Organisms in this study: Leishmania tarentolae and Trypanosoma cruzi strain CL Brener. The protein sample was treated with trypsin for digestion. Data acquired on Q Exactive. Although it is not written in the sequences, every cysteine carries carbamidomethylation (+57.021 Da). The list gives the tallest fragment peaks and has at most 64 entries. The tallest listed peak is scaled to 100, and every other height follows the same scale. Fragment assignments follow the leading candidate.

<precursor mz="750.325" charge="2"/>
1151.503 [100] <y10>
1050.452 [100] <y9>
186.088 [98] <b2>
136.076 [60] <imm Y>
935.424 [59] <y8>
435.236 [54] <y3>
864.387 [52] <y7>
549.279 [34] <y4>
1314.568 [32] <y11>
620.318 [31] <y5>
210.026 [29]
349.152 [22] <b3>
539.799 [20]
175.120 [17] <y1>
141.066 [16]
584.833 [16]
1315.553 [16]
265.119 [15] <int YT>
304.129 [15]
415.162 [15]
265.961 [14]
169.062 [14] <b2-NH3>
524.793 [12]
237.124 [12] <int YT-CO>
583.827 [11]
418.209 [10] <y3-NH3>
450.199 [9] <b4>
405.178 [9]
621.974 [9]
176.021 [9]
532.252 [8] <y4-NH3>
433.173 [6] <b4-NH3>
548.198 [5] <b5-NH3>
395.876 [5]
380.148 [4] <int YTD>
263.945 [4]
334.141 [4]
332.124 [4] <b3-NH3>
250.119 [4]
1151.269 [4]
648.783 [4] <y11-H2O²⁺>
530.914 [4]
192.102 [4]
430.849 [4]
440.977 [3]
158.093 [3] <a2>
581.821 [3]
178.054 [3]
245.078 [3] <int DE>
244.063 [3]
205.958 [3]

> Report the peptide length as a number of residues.
Its length is 13 residues.

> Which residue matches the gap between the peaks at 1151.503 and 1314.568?
Observed difference: 163.065. Matching residue: tyrosine (Y). Residue mass: 163.063.

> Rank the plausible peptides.
ANYTDADEANPYR [0.99]

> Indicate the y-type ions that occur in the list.
y1, y3, y4, y5, y7, y8, y9, y10 and y11.

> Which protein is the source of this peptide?
ATP-dependent DEAD/H RNA helicase (Tc00.1047053508153.1050, Q4E5Z1, Trypanosoma cruzi), residues 294 to 306; the same sequence is also encoded elsewhere (other genes: 1).

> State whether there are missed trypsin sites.
No site was missed.